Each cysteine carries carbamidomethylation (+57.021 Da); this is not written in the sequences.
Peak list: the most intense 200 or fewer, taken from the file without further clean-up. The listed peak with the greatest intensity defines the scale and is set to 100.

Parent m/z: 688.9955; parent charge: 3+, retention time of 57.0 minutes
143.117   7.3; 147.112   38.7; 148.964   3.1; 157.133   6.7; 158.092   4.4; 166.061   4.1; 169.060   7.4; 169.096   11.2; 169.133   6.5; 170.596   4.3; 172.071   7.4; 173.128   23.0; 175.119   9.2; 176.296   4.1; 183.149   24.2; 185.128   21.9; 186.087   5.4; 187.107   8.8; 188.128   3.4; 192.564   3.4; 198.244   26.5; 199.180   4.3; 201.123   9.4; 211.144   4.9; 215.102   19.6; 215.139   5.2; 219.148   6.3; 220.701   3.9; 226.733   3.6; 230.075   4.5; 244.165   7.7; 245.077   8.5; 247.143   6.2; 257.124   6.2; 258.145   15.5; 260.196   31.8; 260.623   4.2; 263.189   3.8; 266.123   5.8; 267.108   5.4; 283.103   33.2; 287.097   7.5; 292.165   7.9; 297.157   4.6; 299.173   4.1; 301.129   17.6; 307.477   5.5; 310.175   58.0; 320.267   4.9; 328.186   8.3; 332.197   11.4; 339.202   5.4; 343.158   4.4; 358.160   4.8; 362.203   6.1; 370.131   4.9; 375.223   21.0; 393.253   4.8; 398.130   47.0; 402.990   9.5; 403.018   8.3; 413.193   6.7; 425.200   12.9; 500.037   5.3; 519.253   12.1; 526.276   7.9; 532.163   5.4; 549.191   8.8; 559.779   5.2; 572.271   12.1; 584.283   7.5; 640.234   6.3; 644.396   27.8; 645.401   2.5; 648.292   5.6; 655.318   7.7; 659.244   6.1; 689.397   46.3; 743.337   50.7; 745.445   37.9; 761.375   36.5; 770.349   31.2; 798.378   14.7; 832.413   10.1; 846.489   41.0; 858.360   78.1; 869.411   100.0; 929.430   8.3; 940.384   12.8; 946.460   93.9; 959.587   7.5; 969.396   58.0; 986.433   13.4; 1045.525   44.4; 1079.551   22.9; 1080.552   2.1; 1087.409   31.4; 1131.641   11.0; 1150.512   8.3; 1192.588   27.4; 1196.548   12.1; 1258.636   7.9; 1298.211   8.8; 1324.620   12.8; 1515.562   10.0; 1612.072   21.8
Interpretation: VDELFHGAPIQDGNFDYK
Estimated confidence: 98%
Alternative assignments: none close
Elemental formula: C94H133N23O30
Theoretical neutral mass: 2063.9589 Da
Precursor error: +2.8 ppm
Explained intensity: 32%
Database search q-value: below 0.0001
Protein match: Myosin regulatory light chain ef-hand protein (A0A5K4FCT1)
Location: 138-155
Measured neutral mass: 2063.965 Da
What each peak is:
  147.112 y1+
  187.107 a2+
  215.102 b2+
  266.123 int(HGA)
  287.097 int(DGN)
  292.165 y2-H2O+
  310.175 y2+
  339.202 int(PIQ)
  358.160 int(DEL)
  413.193 int(FHGA)
  425.200 y3+
  572.271 y4+
  743.337 y6+
  798.378 b7+
  858.360 y7+
  869.411 b8+
  969.396 y8-NH3+
  1079.551 b10+
  1080.552 b10+ 13C
  1196.548 y10+
  1324.620 y12+
Likely also present: IAFVNALEQESR/2 at m/z 688.86, with y1+ 175.119, b2+ 185.128, b3+ 332.197, y4+ 519.253, y5+ 648.292, y6+ 761.375, y7+ 832.413, y8+ 946.460, y9+ 1045.525, y10+ 1192.588

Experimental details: Species: Schistosoma mansoni. Sample conditions: material: esophageal fragment of adult worm; time: adult, 45 days after mouse infection. Peptides were generated by digestion with trypsin. Data were collected on Q Exactive HF.